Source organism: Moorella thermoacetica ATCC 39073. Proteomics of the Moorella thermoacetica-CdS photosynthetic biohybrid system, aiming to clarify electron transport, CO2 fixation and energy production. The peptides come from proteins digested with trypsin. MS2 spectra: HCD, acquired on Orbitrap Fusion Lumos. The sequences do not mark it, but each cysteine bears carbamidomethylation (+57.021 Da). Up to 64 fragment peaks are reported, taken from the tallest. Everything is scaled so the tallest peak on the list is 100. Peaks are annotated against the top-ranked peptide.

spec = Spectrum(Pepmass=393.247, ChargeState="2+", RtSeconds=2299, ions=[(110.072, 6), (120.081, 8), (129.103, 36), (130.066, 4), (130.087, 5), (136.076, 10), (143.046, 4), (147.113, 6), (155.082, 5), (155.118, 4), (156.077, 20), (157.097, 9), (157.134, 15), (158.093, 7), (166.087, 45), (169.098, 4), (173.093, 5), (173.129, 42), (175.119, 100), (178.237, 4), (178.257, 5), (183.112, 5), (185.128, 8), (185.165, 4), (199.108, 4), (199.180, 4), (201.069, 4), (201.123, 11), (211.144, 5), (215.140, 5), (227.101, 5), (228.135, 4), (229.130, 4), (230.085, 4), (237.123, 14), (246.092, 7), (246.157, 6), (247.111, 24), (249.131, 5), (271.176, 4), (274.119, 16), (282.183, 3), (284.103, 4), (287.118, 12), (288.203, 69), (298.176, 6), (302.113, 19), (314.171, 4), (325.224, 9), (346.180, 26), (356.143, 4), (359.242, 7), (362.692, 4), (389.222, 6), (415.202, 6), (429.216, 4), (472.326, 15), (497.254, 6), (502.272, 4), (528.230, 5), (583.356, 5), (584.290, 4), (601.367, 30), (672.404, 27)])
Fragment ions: 157.134 is a2, 158.093 is y1-NH3, 175.119 is y1, 185.128 is b2, 229.130 is y2-NH3, 246.157 is y2, 314.171 is b3, 359.242 is y3, 472.326 is y4, 583.356 is y5-H2O, 601.367 is y5, 672.404 is y6
Matches: {"LAELLAR": "99%"}
PTMs: none
Molecular formula: C35H64N10O10
Share of listed intensity explained: 30%
Bond coverage: 6 of 6
Precursor neutral mass: 784.479 Da
Residues the ladder does not order: none